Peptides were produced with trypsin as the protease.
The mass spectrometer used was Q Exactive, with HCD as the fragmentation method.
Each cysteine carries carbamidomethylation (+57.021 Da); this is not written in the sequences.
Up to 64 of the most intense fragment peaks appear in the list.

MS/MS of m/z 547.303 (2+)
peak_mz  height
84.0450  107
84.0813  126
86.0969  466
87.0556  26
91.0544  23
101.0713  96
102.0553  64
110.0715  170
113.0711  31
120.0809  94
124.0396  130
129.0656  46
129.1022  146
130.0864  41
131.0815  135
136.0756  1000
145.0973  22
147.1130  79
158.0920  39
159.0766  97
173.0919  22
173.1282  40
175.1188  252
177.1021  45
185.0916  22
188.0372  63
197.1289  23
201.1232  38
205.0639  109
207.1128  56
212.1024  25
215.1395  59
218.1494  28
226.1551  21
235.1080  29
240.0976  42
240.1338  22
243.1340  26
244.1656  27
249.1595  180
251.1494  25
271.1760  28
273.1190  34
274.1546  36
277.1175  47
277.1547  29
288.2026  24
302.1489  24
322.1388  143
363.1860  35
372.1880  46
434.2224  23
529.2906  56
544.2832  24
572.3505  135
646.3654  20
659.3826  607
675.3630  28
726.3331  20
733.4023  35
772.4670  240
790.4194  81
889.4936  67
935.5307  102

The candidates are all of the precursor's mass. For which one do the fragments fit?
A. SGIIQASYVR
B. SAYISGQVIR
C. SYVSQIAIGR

Select B (SAYISGQVIR). Match counts for b and y ions: 1 for A, 8 for B and 1 for C.

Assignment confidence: 0.99
Labelled peaks: imm. Q-NH3 (84.0450); imm. L/I (86.0969); imm. Q (101.0713); a2 (131.0815); imm. Y (136.0756); y1-NH3 (158.0920); b2 (159.0766); internal-IS-CO (173.1282); y1 (175.1188); internal-IS (201.1232); internal-AY-CO (207.1128); internal-AY (235.1080); internal-YI-CO (249.1595); y2-NH3 (271.1760); internal-SGQ (273.1190); internal-YI (277.1547); y2 (288.2026); b3 (322.1388); internal-SGQV (372.1880); y5 (572.3505); y6 (659.3826); y7 (772.4670); y8 (935.5307)